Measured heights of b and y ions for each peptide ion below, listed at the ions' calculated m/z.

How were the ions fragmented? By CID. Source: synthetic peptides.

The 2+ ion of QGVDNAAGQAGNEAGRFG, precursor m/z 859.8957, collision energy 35
m/z: 285.156 height: 3 ion: b(3)
m/z: 379.209 height: 8 ion: y(3)
m/z: 400.183 height: 7 ion: b(4)
m/z: 436.230 height: 33 ion: y(4)
m/z: 507.267 height: 38 ion: y(5)
m/z: 514.226 height: 3 ion: b(5)
m/z: 532.249 height: 1 ion: y(11)^2
m/z: 567.768 height: 4 ion: y(12)^2
m/z: 585.263 height: 9 ion: b(6)
m/z: 603.286 height: 3 ion: y(13)^2
m/z: 636.310 height: 21 ion: y(6)
m/z: 656.300 height: 17 ion: b(7)
m/z: 660.308 height: 6 ion: y(14)^2
m/z: 713.321 height: 12 ion: b(8)
m/z: 717.821 height: 4 ion: y(15)^2
m/z: 748.845 height: 30 ion: b(16)^2
m/z: 750.353 height: 16 ion: y(7)
m/z: 767.356 height: 13 ion: y(16)^2
m/z: 795.866 height: 6 ion: y(17)^2
m/z: 807.374 height: 76 ion: y(8)
m/z: 822.380 height: 34 ion: b(17)^2
m/z: 841.380 height: 34 ion: b(9)
m/z: 878.411 height: 81 ion: y(9)
m/z: 912.417 height: 15 ion: b(10)
m/z: 969.438 height: 2 ion: b(11)
m/z: 1006.470 height: 20 ion: y(10)
m/z: 1063.492 height: 100 ion: y(11)
m/z: 1083.481 height: 4 ion: b(12)
m/z: 1134.529 height: 67 ion: y(12)
m/z: 1205.566 height: 20 ion: y(13)
m/z: 1212.524 height: 8 ion: b(13)
m/z: 1283.561 height: 8 ion: b(14)
m/z: 1319.609 height: 22 ion: y(14)
m/z: 1340.583 height: 1 ion: b(15)
m/z: 1434.636 height: 14 ion: y(15)
m/z: 1496.684 height: 1 ion: b(16)
m/z: 1533.704 height: 1 ion: y(16)
m/z: 1590.725 height: 1 ion: y(17)

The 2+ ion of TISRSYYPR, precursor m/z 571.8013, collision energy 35
m/z: 175.119 height: 10 ion: y(1)
m/z: 215.139 height: 8 ion: b(2)
m/z: 229.640 height: 1 ion: b(4)^2
m/z: 272.172 height: 22 ion: y(2)
m/z: 273.156 height: 3 ion: b(5)^2
m/z: 302.171 height: 3 ion: b(3)
m/z: 343.169 height: 1 ion: y(5)^2
m/z: 421.219 height: 9 ion: y(6)^2
m/z: 435.235 height: 15 ion: y(3)
m/z: 436.219 height: 3 ion: b(7)^2
m/z: 458.272 height: 19 ion: b(4)
m/z: 464.735 height: 17 ion: y(7)^2
m/z: 484.745 height: 7 ion: b(8)^2
m/z: 521.277 height: 14 ion: y(8)^2
m/z: 545.304 height: 22 ion: b(5)
m/z: 598.298 height: 19 ion: y(4)
m/z: 685.330 height: 71 ion: y(5)
m/z: 708.367 height: 18 ion: b(6)
m/z: 841.432 height: 3 ion: y(6)
m/z: 871.431 height: 100 ion: b(7)
m/z: 928.464 height: 3 ion: y(7)
m/z: 968.484 height: 25 ion: b(8)

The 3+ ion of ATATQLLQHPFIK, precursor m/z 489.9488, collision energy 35
m/z: 147.113 height: 1 ion: y(1)
m/z: 173.092 height: 6 ion: b(2)
m/z: 244.129 height: 1 ion: b(3)
m/z: 260.197 height: 1 ion: y(2)
m/z: 321.192 height: 1 ion: y(5)^2
m/z: 345.177 height: 1 ion: b(4)
m/z: 385.221 height: 1 ion: y(6)^2
m/z: 407.265 height: 1 ion: y(3)
m/z: 441.763 height: 3 ion: y(7)^2
m/z: 473.235 height: 1 ion: b(5)
m/z: 482.764 height: 1 ion: b(9)^2
m/z: 498.305 height: 2 ion: y(8)^2
m/z: 504.318 height: 2 ion: y(4)
m/z: 562.335 height: 3 ion: y(9)^2
m/z: 586.320 height: 1 ion: b(6)
m/z: 604.825 height: 1 ion: b(11)^2
m/z: 612.859 height: 12 ion: y(10)^2
m/z: 641.377 height: 2 ion: y(5)
m/z: 648.377 height: 100 ion: y(11)^2
m/z: 661.367 height: 1 ion: b(12)^2
m/z: 698.901 height: 6 ion: y(12)^2
m/z: 699.404 height: 6 ion: b(7)
m/z: 769.436 height: 2 ion: y(6)
m/z: 827.462 height: 1 ion: b(8)
m/z: 882.520 height: 1 ion: y(7)
m/z: 964.521 height: 1 ion: b(9)
m/z: 995.604 height: 1 ion: y(8)
m/z: 1123.662 height: 1 ion: y(9)
m/z: 1208.642 height: 1 ion: b(11)

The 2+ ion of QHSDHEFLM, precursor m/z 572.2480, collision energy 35
m/z: 263.142 height: 19 ion: y(2)
m/z: 266.125 height: 7 ion: b(2)
m/z: 303.125 height: 3 ion: b(5)^2
m/z: 353.157 height: 2 ion: b(3)
m/z: 396.173 height: 2 ion: y(6)^2
m/z: 410.211 height: 7 ion: y(3)
m/z: 439.689 height: 7 ion: y(7)^2
m/z: 441.180 height: 13 ion: b(7)^2
m/z: 468.184 height: 6 ion: b(4)
m/z: 497.723 height: 100 ion: b(8)^2
m/z: 508.219 height: 48 ion: y(8)^2
m/z: 539.253 height: 4 ion: y(4)
m/z: 605.243 height: 3 ion: b(5)
m/z: 676.312 height: 3 ion: y(5)
m/z: 734.285 height: 5 ion: b(6)
m/z: 791.339 height: 3 ion: y(6)
m/z: 878.371 height: 12 ion: y(7)
m/z: 881.354 height: 11 ion: b(7)
m/z: 994.438 height: 5 ion: b(8)
m/z: 1015.430 height: 4 ion: y(8)

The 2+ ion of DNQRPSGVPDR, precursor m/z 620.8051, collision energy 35
m/z: 175.119 height: 2 ion: y(1)
m/z: 230.077 height: 1 ion: b(2)
m/z: 272.148 height: 1 ion: y(5)^2
m/z: 290.146 height: 1 ion: y(2)
m/z: 306.148 height: 1 ion: b(5)^2
m/z: 315.664 height: 1 ion: y(6)^2
m/z: 358.136 height: 1 ion: b(3)
m/z: 364.190 height: 1 ion: y(7)^2
m/z: 387.199 height: 6 ion: y(3)
m/z: 427.709 height: 1 ion: b(8)^2
m/z: 442.241 height: 1 ion: y(8)^2
m/z: 486.267 height: 2 ion: y(4)
m/z: 514.237 height: 6 ion: b(4)
m/z: 533.749 height: 1 ion: b(10)^2
m/z: 543.289 height: 1 ion: y(5)
m/z: 563.292 height: 100 ion: y(10)^2
m/z: 630.321 height: 1 ion: y(6)
m/z: 698.322 height: 1 ion: b(6)
m/z: 727.373 height: 23 ion: y(7)
m/z: 755.343 height: 1 ion: b(7)
m/z: 854.411 height: 11 ion: b(8)
m/z: 883.474 height: 1 ion: y(8)
m/z: 951.464 height: 8 ion: b(9)
m/z: 1011.533 height: 1 ion: y(9)
m/z: 1066.491 height: 23 ion: b(10)
m/z: 1125.576 height: 1 ion: y(10)